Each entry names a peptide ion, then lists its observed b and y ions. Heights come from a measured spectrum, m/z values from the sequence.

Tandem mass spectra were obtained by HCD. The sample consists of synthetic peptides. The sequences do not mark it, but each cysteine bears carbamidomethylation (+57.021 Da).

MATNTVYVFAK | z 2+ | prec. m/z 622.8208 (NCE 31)
147.113	100	y1
203.085	65	b2
218.150	15	y2
304.133	13	b3
365.218	34	y3
464.287	23	y4
471.258	6	y8++
627.350	48	y5
726.419	26	y6
827.466	21	y7
941.509	9	y8
1042.557	12	y9
1113.594	1	y10

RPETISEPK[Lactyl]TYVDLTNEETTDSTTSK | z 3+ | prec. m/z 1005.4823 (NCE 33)
147.113	8	y1
234.145	9	y2
254.161	4	b2
335.193	11	y3
436.240	6	y4
484.251	4	b4
523.272	25	y5
555.793	10	b9++
606.317	14	b10++
638.299	13	y6
684.367	12	b6
687.849	4	b11++
737.383	8	b12++
739.347	16	y7
813.410	100	b7
840.395	27	y8
969.437	27	y9
1098.480	17	y10
1110.579	29	b9
1211.627	24	b10
1212.523	24	y11
1313.570	33	y12
1374.690	17	b11
1426.654	7	y13
1473.758	12	b12
1541.681	24	y14
1588.785	18	b13
1640.750	6	y15
1803.813	4	y16

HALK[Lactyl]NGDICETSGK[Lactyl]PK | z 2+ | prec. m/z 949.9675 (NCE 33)
147.113	15	y1
209.103	100	b2
244.166	76	y2
322.187	19	b3
501.303	10	y4
522.303	13	b4
588.335	14	y5
636.346	12	b5
689.383	11	y6
808.395	13	b7

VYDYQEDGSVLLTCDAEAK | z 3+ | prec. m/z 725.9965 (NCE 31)
147.113	28	y1
218.150	28	y2
263.139	29	b2
347.147	5	y6++
347.193	6	y3
378.166	15	b3
397.671	12	y7++
418.230	29	y4
454.213	8	y8++
533.257	23	y5
541.229	5	b4
603.805	1	y11++
669.288	13	b5
693.287	54	y6
794.335	100	y7
798.330	6	b6
907.419	64	y8
913.357	2	b7
970.379	3	b8
1020.503	21	y9
1057.411	7	b9
1119.571	2	y10
1156.479	1	b10
1263.625	1	y12
1269.563	6	b11

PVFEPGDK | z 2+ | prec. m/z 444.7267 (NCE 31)
147.113	12	y1
197.128	37	b2
208.611	1	y4++
262.140	4	y2
319.161	3	y3
344.197	6	b3
346.666	1	y6++
416.214	100	y4
473.239	8	b4
545.257	7	y5
627.314	1	b6
692.325	70	y6
742.341	2	b7
791.393	33	y7

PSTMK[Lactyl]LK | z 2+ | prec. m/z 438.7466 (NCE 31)
147.113	15	y1
185.092	23	b2
260.197	10	y2
286.140	6	b3
296.180	1	y4++
309.152	1	b5++
346.704	1	y5++
390.220	13	y6++
417.180	2	b4
460.313	18	y3
591.353	15	y4
617.296	7	b5
692.401	43	y5
730.380	1	b6
779.433	100	y6

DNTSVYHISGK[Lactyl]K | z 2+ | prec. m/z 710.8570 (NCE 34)
147.113	42	y1
230.077	58	b2
331.125	20	b3
347.229	17	y2
371.216	13	y6++
404.250	26	y3
452.748	8	y7++
491.282	76	y4
545.798	12	y9++
596.322	14	y10++
604.366	45	y5
741.425	64	y6
817.348	16	b7
904.489	100	y7
930.432	9	b8
1003.557	31	y8
1090.589	44	y9
1191.637	17	y10